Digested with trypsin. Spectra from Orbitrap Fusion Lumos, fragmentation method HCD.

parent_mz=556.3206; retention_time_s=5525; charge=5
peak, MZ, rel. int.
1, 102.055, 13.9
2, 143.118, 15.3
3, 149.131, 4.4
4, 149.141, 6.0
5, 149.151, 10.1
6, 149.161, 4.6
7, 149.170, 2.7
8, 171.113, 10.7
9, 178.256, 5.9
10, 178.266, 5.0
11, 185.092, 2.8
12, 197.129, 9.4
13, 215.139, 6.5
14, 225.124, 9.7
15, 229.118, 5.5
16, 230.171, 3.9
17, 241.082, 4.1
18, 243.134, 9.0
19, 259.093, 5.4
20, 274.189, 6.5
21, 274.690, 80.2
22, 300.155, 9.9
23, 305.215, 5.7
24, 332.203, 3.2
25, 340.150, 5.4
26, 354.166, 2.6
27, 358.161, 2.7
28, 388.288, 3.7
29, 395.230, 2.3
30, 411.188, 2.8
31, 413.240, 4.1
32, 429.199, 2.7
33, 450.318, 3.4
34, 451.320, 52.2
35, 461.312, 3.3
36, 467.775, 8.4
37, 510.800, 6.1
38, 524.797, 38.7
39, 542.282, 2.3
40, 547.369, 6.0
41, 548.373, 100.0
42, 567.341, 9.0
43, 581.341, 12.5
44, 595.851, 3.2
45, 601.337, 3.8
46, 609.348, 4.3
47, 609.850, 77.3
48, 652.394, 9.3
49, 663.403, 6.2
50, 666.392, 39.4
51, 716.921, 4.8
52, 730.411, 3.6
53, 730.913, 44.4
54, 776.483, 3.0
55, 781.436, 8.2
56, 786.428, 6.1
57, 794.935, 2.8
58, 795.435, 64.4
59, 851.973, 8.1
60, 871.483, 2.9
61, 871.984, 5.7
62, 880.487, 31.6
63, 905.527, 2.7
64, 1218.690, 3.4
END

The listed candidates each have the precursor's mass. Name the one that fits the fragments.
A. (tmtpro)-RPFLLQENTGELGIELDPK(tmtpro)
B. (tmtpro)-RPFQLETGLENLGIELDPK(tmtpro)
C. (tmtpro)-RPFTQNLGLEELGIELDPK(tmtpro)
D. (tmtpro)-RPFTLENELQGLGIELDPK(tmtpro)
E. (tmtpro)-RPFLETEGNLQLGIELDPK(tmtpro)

The answer is C.

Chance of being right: 99%
Fragment matches: 548.373 -> y2 | 274.690 -> y2^2+ | 609.850 -> b8^2+ | 795.435 -> b11^2+ | 451.320 -> y1 | 730.913 -> b10^2+ | 666.392 -> b9^2+ | 524.797 -> b6^2+ | 880.487 -> b13^2+ | 143.118 -> int(LG-28) | 102.055 -> immonium E | 581.341 -> b7^2+ | 171.113 -> int(LG) | 300.155 -> int(GLE) | 225.124 -> int(LE-18) | 243.134 -> int(LE) | 467.775 -> b5^2+ | 851.973 -> b12^2+ | 215.139 -> int(LE-28) | 663.403 -> y3 | 786.428 -> b11-18^2+ | 305.215 -> cleaved tag | 871.984 -> b13-18^2+ isotope | 229.118 -> int(LD) | 259.093 -> int(EE) | 340.150 -> int(ELD-18) | 241.082 -> int(EE-18) | 413.240 -> int(LGLE) | 601.337 -> b8-17^2+ | 1218.690 -> b8 | 461.312 -> b1 | 332.203 -> y3^2+ | 776.483 -> y4 | 871.483 -> b13-18^2+ | 429.199 -> int(GLEE) | 358.161 -> int(ELD) | 905.527 -> y5 | 395.230 -> b4-17^2+